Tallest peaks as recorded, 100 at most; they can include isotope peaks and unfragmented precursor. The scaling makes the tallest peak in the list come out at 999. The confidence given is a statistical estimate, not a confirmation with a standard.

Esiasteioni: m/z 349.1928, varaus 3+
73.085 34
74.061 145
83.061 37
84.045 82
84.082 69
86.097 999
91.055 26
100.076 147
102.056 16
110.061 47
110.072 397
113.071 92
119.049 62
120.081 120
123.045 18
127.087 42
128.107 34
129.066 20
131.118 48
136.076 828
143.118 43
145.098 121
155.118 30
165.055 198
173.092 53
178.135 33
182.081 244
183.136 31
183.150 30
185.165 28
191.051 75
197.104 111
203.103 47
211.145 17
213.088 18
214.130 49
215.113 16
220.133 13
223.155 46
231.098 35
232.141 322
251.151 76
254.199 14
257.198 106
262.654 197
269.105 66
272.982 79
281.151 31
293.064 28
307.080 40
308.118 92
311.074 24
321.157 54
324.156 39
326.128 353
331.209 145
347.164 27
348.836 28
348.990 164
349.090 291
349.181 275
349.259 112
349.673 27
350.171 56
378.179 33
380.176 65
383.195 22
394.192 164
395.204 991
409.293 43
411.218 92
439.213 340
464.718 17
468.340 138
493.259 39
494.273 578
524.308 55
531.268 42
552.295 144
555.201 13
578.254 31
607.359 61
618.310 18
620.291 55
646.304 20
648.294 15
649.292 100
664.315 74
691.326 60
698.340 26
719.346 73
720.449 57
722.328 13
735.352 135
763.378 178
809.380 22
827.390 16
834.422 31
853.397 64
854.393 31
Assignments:
86.097,imm(L/I)
110.072,imm(H)
136.076,imm(Y)
182.081,y1
214.130,internal GR
223.155,internal HL-CO
251.151,internal HL
269.105,internal MH
308.118,b3-H2O
321.157,y2-NH3
326.128,b3
378.179,y3-NH3
395.204,y3
411.218,a4
439.213,b4
494.273,y4
552.295,b5
607.359,y5
720.449,y6
Candidate sequences: {"GMHLLVGRY": 0.99}
Modifications: none; Monoisotopic mass: 1044.5539 Da; Precursor error: +2.6 ppm; Share of listed intensity explained: 50%; Backbone bonds with an ion: 5 of 8; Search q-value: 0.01; Protein: Hsp70-binding protein 1 (HSPBP1, Q9NZL4); Residues: 145-153; Organism: Homo sapiens; Observed mass: 1044.557 Da

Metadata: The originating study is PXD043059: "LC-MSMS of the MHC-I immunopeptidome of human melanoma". The sample material stems from Homo sapiens. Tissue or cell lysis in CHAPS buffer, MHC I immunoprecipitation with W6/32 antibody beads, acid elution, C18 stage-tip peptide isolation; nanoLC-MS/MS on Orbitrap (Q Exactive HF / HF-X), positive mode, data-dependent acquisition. The sample: extract: MHC class I immunoprecipitated peptides. Which protease was used? None; the peptides were measured undigested.